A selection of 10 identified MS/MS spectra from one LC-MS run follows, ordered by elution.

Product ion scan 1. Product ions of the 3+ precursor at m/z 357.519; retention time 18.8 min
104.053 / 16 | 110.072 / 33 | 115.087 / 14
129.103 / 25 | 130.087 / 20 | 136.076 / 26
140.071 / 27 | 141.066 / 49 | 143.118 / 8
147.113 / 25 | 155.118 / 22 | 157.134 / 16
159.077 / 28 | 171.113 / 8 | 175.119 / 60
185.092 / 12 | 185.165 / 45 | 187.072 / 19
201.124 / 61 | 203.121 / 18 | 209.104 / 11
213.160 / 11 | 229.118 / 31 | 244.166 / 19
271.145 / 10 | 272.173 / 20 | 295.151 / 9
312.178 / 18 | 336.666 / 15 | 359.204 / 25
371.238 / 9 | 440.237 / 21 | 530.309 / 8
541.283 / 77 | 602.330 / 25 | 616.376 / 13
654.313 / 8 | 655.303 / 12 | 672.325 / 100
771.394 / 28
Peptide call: ADLVMTQHR [secure, 99%]
Monoisotopic mass: 1069.5339 Da; Backbone bonds with an ion: 7 of 8
Ions assigned:
mz,ion
104.05,imm. M
110.07,imm. H
159.08,a2
175.12,y1
185.17,int(LV-CO)
187.07,b2
201.12,int(DL-CO)
213.16,int(LV)
229.12,int(DL)
271.15,y4++
295.15,y2-NH3
312.18,y2
336.67,y5++
440.24,y3
541.28,y4
654.31,y5-H2O
655.30,y5-NH3
672.33,y5
771.39,y6

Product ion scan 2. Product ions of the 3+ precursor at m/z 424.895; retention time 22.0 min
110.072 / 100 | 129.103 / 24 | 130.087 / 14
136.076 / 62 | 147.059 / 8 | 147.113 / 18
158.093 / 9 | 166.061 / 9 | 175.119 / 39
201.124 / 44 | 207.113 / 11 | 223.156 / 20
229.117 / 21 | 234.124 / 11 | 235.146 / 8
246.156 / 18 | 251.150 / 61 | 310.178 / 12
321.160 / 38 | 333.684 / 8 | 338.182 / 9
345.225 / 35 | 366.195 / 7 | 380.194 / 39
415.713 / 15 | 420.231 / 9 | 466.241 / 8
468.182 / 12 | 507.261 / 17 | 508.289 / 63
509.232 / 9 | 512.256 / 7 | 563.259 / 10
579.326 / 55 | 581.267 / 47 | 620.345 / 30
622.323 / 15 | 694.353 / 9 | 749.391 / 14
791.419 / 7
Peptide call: LHSQDIAYVAR [secure, 99%]
Monoisotopic mass: 1271.6622 Da; Backbone bonds with an ion: 9 of 10
Ions assigned:
mz,ion
110.07,imm. H
136.08,imm. Y
158.09,y1-NH3
175.12,y1
201.12,int(DI-CO)
223.16,a2
229.12,int(DI)
246.16,y2
251.15,b2
338.18,b3
345.23,y3
466.24,b4
468.18,int(HSQD)
508.29,y4
563.26,b5-H2O
579.33,y5
581.27,b5
694.35,b6
Likely also present: HLEELHAMYK, 3+, precursor 424.21. Ions: y1 147.11, y2 310.18, b3 380.19, b4 509.23, y4 512.26, b5 622.32

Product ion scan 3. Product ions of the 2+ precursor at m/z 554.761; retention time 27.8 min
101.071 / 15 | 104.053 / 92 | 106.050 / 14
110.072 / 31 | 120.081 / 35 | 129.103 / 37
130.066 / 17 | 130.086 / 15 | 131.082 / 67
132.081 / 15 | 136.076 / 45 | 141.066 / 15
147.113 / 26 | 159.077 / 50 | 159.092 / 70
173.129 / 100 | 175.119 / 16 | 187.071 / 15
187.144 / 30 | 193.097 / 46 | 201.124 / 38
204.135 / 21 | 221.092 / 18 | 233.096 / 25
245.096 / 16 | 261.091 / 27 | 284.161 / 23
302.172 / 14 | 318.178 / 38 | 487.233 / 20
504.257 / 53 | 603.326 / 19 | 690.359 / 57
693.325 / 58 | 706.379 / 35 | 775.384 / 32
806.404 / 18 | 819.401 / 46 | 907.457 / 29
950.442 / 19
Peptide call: ADSEPFSIDK [probable, 90%]
Monoisotopic mass: 1107.5084 Da; Backbone bonds with an ion: 3 of 9
Ions assigned:
mz,ion
120.08,imm. F
129.10,y1-H2O
130.09,y1-NH3
147.11,y1
159.08,a2
187.07,b2
706.38,y6

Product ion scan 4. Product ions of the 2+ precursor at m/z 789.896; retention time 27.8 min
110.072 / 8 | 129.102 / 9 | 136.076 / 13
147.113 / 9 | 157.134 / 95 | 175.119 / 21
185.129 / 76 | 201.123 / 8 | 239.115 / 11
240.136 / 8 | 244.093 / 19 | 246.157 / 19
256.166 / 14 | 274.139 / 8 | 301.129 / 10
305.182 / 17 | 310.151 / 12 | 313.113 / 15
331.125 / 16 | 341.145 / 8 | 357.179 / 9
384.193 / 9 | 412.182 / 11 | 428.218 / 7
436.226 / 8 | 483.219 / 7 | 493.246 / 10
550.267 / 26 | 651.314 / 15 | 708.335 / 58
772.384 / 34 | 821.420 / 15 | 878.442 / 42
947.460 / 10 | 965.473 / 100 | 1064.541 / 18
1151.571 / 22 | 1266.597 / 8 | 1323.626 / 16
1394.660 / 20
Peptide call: AIAGDSVSGLGTGGMGTK [secure, 99%]
Monoisotopic mass: 1577.7719 Da; Backbone bonds with an ion: 15 of 17
Ions assigned:
mz,ion
129.10,y1-H2O
147.11,y1
157.13,a2
185.13,b2
244.09,int(AGD)
256.17,b3
274.14,int(SVS)
305.18,y3
331.13,int(AGDS)
357.18,int(IAGD)
428.22,b5
436.23,y4
493.25,y5
550.27,y6
651.31,y7
708.34,y8
821.42,y9
878.44,y10
947.46,y11-H2O
965.47,y11
1064.54,y12
1151.57,y13
1266.60,y14
1323.63,y15
1394.66,y16

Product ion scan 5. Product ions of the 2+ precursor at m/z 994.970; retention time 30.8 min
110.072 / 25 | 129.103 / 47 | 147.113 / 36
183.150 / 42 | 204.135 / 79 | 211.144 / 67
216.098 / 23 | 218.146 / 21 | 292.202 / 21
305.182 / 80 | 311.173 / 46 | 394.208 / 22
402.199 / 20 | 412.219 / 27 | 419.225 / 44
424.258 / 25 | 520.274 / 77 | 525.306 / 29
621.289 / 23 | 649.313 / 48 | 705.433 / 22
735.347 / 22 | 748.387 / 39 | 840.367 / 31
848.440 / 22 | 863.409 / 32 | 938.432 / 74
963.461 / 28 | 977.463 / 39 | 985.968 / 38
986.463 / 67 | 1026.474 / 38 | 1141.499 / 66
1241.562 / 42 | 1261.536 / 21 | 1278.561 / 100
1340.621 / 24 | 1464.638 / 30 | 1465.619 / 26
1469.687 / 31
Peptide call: LPVNTWHDYDVETNTGK [secure, 99%]
Monoisotopic mass: 1987.9276 Da; Backbone bonds with an ion: 16 of 16
Ions assigned:
mz,ion
110.07,imm. H
129.10,y1-H2O
147.11,y1
183.15,a2
204.14,y2
211.14,b2
216.10,int(NT)
292.20,b3-H2O
305.18,y3
311.17,int(PVN)
402.20,y4-NH3
412.22,int(PVNT)
419.23,y4
424.26,b4
520.27,y5
525.31,b5
621.29,b10++
649.31,y6
735.35,b12++
748.39,y7
840.37,y14++
848.44,b7
863.41,y8
938.43,y16++
963.46,b8
985.97,precursor-H2O++
986.46,precursor-NH3++
1026.47,y9
1141.50,y10
1241.56,b10
1261.54,y11-NH3
1278.56,y11
1340.62,b11
1464.64,y12
1469.69,b12

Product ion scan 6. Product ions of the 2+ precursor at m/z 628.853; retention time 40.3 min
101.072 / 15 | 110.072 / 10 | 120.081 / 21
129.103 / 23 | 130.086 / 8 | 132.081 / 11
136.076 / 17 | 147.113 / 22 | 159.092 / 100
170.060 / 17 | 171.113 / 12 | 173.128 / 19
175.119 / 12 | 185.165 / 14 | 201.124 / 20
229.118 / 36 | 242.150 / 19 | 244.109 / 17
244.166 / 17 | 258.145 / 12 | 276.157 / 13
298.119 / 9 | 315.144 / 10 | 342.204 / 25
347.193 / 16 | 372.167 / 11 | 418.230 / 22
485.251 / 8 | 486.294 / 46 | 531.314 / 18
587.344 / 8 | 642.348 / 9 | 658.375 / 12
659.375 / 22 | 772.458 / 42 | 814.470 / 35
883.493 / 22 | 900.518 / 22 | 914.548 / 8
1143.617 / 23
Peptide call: IGWQLQLAAEK [secure, 99%]
Monoisotopic mass: 1255.6925 Da; Backbone bonds with an ion: 10 of 10
Ions assigned:
mz,ion
101.07,imm. Q
129.10,y1-H2O
130.09,y1-NH3
147.11,y1
159.09,imm. W
171.11,b2
242.15,int(QL)
244.11,int(GW)
258.15,y2-H2O
276.16,y2
315.14,int(WQ)
347.19,y3
372.17,int(GWQ)
418.23,y4
485.25,b4
531.31,y5
642.35,y6-NH3
659.38,y6
772.46,y7
883.49,y8-NH3
900.52,y8
1143.62,y10

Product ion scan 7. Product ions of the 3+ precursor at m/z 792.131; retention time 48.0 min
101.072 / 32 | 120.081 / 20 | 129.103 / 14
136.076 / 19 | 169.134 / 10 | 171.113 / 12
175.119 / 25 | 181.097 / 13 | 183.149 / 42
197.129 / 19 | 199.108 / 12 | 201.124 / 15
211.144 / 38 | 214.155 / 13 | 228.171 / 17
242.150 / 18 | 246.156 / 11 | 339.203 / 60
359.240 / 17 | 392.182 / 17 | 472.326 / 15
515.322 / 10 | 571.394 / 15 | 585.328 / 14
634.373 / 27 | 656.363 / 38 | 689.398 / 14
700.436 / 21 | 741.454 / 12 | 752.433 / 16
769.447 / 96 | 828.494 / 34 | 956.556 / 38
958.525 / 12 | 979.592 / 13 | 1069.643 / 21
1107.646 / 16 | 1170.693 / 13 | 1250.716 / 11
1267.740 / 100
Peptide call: KDEVLAIPLQPTLQQEVILAR [secure, 99%]
Monoisotopic mass: 2373.3631 Da; Backbone bonds with an ion: 15 of 20
Ions assigned:
mz,ion
101.07,imm. Q
171.11,int(PT-CO)
175.12,y1
181.10,int(PT-H2O)
183.15,int(IP-CO)
199.11,int(PT)
211.14,int(IP)
214.16,int(LQ-CO)
242.15,int(LQ)
246.16,y2
339.20,int(PLQ)
359.24,y3
472.33,y4
571.39,y5
585.33,b5
634.37,y11++
656.36,b6
689.40,y12-H2O++
700.44,y6
741.45,a7
769.45,b7
828.49,y7
956.56,y8
979.59,b9
1069.64,y9
1107.65,b10
1170.69,y10
1250.72,y11-NH3
1267.74,y11

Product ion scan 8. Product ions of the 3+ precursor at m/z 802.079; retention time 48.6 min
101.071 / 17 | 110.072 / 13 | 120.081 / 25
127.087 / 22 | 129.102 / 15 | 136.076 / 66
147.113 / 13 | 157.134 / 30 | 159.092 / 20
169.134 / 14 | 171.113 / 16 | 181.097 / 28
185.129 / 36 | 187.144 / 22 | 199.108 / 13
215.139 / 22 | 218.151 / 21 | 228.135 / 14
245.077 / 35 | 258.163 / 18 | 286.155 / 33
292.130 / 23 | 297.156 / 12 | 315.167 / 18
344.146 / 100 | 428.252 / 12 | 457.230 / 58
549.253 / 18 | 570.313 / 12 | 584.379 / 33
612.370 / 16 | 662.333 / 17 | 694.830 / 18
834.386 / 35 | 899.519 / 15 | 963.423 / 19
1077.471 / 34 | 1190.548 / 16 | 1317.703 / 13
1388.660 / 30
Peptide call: ALLNSLIYQPTLNEGDLSDEAK [secure, 99%]
Monoisotopic mass: 2403.2169 Da; Backbone bonds with an ion: 11 of 21
Ions assigned:
mz,ion
101.07,imm. Q
129.10,y1-H2O
136.08,imm. Y
147.11,y1
157.13,a2
185.13,b2
218.15,y2
297.16,int(LNS-H2O)
315.17,int(LNS)
428.25,int(LLNS)
549.25,y5
584.38,a6
612.37,b6
662.33,y6
694.83,y13++
834.39,y8
963.42,y9
1077.47,y10
1190.55,y11
1388.66,y13

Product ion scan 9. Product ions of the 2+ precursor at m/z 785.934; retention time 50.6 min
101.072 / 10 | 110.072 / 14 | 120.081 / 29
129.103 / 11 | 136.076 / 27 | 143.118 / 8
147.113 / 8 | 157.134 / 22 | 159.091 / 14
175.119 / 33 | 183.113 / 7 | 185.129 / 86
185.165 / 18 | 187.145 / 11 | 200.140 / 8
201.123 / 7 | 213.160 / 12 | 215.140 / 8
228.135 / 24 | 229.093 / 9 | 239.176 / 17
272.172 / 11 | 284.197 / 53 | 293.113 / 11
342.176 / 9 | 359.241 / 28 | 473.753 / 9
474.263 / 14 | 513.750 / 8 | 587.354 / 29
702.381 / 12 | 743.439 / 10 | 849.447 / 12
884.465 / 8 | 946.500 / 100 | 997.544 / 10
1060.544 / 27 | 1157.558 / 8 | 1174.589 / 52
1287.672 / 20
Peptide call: LAVINNPFDIDAIR [secure, 99%]
Monoisotopic mass: 1569.8515 Da; Backbone bonds with an ion: 11 of 13
Ions assigned:
mz,ion
120.08,imm. F
157.13,a2
175.12,y1
185.13,b2
185.17,int(VI-CO)
200.14,int(IN-CO)
213.16,int(VI)
228.14,int(IN)
229.09,int(NN)
284.20,b3
342.18,int(INN)
359.24,y3
473.75,y8++
474.26,y4
587.35,y5
702.38,y6
849.45,y7
946.50,y8
1060.54,y9
1157.56,y10-NH3
1174.59,y10
1287.67,y11

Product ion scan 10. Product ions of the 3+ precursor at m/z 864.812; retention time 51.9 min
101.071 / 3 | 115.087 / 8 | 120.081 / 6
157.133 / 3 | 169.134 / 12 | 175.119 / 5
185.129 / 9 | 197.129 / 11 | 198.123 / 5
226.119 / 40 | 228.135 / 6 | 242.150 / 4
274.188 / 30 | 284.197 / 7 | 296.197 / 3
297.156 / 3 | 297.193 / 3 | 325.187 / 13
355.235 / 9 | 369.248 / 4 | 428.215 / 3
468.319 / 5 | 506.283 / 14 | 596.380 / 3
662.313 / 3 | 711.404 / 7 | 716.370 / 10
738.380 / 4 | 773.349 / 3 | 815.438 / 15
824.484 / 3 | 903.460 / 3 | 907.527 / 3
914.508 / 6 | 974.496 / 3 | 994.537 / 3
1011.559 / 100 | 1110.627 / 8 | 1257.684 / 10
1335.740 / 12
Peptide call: LAVALQDITFNAPQVPVVNNVDVR [secure, 99%]
Monoisotopic mass: 2591.4071 Da; Backbone bonds with an ion: 15 of 23
Ions assigned:
mz,ion
101.07,imm. Q
120.08,imm. F
157.13,a2
169.13,int(VP-CO)
175.12,y1
185.13,b2
197.13,int(VP)
198.12,int(PQ-CO)
226.12,int(PQ)
228.14,int(QV)
242.15,int(LQ)
274.19,y2
284.20,b3
296.20,int(VPV)
297.16,int(APQ)
325.19,int(PQV)
355.24,b4
428.22,int(ALQD)
468.32,b5
506.28,y9++
596.38,b6
711.40,b7
716.37,y6
815.44,y7
824.48,b8
907.53,b9-H2O
914.51,y8
994.54,y9-NH3
1011.56,y9
1110.63,y10
1257.68,b12
1335.74,y12

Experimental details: Cleavage enzyme: trypsin. Note that the instrument was Q Exactive.